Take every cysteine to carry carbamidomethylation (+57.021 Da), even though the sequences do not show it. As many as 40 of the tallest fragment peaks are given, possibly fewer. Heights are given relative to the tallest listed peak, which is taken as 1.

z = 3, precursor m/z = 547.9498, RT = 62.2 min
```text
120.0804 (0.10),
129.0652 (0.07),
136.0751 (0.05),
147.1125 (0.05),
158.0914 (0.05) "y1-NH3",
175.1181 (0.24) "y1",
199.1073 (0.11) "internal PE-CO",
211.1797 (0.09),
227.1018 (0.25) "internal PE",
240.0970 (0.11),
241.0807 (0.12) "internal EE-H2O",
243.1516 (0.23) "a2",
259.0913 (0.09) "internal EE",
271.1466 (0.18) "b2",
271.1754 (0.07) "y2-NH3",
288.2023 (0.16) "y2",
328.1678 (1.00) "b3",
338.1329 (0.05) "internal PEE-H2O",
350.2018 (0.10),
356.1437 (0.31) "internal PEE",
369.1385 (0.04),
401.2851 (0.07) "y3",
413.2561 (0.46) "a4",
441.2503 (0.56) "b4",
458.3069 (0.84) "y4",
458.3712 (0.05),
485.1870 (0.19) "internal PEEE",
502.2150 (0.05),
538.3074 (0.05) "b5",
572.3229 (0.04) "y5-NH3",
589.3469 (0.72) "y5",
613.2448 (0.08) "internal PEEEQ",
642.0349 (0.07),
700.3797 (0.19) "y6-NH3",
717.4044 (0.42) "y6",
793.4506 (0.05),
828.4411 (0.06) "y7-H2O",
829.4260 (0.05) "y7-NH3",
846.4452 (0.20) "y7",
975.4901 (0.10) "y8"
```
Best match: [Delta:H(2)C(2)]-IMGIPEEEQMGLLR
Conf.: 0.90
Calculated mass: 1640.8266 Da
Precursor error: +0.6 ppm
Matched intensity: 89%
Bond coverage: 12 of 13
From protein: Myosin-9 (MYH9, Q258K2)
Location: 328-341
Species: Canis lupus
Measured neutral mass: 1640.828 Da

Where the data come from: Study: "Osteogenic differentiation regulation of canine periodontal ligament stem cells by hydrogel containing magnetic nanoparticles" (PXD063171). Species sampled: Canis lupus lupus. Recorded for this sample: material: periodontal ligament stem cells. The proteins were cleaved with trypsin. The experiment used Q Exactive as its mass spectrometer.